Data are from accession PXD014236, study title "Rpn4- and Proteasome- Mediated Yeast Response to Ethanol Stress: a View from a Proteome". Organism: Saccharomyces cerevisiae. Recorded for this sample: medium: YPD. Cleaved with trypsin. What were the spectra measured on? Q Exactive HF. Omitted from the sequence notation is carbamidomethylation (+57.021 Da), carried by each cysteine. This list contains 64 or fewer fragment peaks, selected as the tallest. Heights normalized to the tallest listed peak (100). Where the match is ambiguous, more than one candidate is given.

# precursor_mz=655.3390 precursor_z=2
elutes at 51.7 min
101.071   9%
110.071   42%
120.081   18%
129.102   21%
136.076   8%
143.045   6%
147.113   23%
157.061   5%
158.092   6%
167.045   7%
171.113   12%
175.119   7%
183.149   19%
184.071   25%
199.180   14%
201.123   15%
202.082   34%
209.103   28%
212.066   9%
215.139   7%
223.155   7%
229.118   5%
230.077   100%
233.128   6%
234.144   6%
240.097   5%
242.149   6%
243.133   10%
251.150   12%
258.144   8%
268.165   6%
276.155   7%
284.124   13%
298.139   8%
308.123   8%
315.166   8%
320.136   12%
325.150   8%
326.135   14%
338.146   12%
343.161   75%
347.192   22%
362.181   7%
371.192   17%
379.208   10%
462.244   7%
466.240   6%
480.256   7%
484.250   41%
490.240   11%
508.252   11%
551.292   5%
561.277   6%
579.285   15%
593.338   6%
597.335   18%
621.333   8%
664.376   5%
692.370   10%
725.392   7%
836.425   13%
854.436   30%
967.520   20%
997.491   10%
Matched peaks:
  101.071 imm(Q)
  110.071 imm(H)
  129.102 y1-H2O
  147.113 y1
  201.123 int. DL-CO
  202.082 a2
  209.103 int. HA
  212.066 b2-H2O
  215.139 int. LE-CO
  223.155 int. LH-CO
  229.118 int. DL
  230.077 b2
  242.149 int. QL
  243.133 int. LE
  251.150 int. LH
  258.144 y2-H2O
  276.155 y2
  315.166 a3
  320.136 int. HAE-H2O
  325.150 b3-H2O
  326.135 b3-NH3
  338.146 int. HAE
  343.161 b3
  347.192 y3
  371.192 int. LEQ
  379.208 int. QLH
  466.240 y4-H2O
  484.250 y4
  508.252 int. EQLH
  597.335 y5
  725.392 y6
  836.425 y7-H2O
  854.436 y7
  967.520 y8
Match: NDLLEQLHAEK 0.99
Monoisotopic mass: 1308.6674 Da
Backbone bonds with an ion: 9 of 10
Protein's organism: Saccharomyces cerevisiae